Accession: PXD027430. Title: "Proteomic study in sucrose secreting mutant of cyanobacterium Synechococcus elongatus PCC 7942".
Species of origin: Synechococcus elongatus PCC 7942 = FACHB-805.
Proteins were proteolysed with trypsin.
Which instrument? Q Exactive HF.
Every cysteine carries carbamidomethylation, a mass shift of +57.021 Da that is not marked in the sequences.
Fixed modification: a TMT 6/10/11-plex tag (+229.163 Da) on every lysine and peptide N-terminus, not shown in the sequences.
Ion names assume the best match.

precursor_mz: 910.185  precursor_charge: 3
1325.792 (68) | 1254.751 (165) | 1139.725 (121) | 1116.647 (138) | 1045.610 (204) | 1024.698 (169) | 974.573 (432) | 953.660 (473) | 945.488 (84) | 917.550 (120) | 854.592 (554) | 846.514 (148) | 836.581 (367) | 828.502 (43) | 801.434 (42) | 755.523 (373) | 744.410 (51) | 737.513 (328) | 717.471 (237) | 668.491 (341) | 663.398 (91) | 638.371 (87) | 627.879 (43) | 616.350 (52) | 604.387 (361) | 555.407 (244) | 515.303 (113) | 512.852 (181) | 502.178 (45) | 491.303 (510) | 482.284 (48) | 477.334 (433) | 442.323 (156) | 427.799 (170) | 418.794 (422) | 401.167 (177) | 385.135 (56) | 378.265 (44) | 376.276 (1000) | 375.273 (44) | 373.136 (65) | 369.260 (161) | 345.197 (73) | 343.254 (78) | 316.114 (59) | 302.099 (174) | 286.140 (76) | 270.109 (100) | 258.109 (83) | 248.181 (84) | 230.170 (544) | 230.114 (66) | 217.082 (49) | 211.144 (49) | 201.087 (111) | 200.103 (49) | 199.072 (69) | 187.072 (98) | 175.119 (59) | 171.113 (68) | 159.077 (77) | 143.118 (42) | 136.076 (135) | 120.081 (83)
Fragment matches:
376.276	y1
491.303	y2
604.387	y3
717.471	y4
846.514	y5
917.550	y6
974.573	y7
1045.610	y8
1116.647	y9
343.254	b1
442.323	b2
555.407	b3
668.491	b4
755.523	b5
854.592	b6
953.660	b7
1024.698	b8
1139.725	b9
1254.751	b10
1325.792	b11
828.502	y5-H2O
737.513	b5-H2O
836.581	b6-H2O
143.118	internal-VA-CO
159.077	internal-SA
171.113	internal-VA
187.072	internal-AD
199.072	internal-ES-H2O
200.103	internal-AAG
201.087	internal-AE
217.082	internal-ES
230.114	internal-SAA
258.109	internal-GAE
286.140	internal-VAD
302.099	internal-ADD
316.114	internal-DAE
373.136	internal-ADDA
401.167	internal-VADD
230.170	whole tag
Call: LVLLSVVADDAESAAAGAELLDK
Match confidence: almost certain, 99%
Modified residues: only the fixed ones; Monoisotopic mass: 2727.5312 Da; Matched intensity: 75%; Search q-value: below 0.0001; Source protein: UspA domain-containing protein (Synpcc7942_1115, Q31P74); Protein positions: 33-55; Protein's organism: Synechococcus elongatus; Order taken from the database: E12-A14